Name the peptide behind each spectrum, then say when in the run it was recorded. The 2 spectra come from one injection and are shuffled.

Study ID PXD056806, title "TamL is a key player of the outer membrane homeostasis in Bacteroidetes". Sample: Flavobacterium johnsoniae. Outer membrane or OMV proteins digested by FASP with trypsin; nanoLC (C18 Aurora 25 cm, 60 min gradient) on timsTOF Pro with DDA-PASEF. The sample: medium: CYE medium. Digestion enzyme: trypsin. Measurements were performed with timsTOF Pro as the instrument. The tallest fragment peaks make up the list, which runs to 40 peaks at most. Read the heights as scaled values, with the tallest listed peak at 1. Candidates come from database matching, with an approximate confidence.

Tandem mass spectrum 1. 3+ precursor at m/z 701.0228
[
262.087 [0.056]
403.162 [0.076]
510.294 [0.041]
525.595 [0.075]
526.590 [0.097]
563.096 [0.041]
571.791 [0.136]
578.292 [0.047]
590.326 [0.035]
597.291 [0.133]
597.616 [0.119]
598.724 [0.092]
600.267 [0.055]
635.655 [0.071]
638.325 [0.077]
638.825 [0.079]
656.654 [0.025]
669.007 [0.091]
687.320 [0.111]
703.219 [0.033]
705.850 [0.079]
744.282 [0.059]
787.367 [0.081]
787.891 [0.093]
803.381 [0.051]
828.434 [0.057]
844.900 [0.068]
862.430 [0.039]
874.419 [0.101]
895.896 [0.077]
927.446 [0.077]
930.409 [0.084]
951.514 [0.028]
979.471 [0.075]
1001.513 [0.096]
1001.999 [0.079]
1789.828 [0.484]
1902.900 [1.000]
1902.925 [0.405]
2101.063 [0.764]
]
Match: VVLTDYHGRTPYVYFDR [very high, 99%]
Labelled peaks: 510.294 (b5-H2O), 571.791 (b10++), 600.267 (y4), 705.850 (y11++), 787.367 (y12++), 828.434 (b7), 844.900 (y13++), 1001.513 (y16++), 1789.828 (y14), 1902.925 (y15), 2101.063 (precursor)
RT (min): 58.0

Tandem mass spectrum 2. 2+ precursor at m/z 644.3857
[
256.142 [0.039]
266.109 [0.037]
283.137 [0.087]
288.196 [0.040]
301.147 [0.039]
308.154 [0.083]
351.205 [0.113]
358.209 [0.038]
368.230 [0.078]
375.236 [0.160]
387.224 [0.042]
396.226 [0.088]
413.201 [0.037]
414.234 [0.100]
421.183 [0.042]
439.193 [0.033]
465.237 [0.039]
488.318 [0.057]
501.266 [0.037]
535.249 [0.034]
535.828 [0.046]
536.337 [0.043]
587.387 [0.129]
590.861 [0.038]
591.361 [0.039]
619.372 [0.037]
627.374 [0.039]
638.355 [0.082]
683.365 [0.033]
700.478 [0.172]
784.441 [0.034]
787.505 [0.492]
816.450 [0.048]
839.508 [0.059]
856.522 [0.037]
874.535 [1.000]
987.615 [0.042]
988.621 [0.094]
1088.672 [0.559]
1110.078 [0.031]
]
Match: AQTISSLVLSLR [very high, 99%]
Labelled peaks: 283.137 (b3-H2O), 301.147 (b3), 358.209 (y3-NH3), 375.236 (y3), 387.224 (int SSLV), 396.226 (b4-H2O), 414.234 (b4), 488.318 (y4), 501.266 (b5), 535.828 (y10-H2O++), 587.387 (y5), 683.365 (b7-H2O), 700.478 (y6), 787.505 (y7), 856.522 (y8-H2O), 874.535 (y8), 987.615 (y9), 1088.672 (y10)
RT (min): 75.1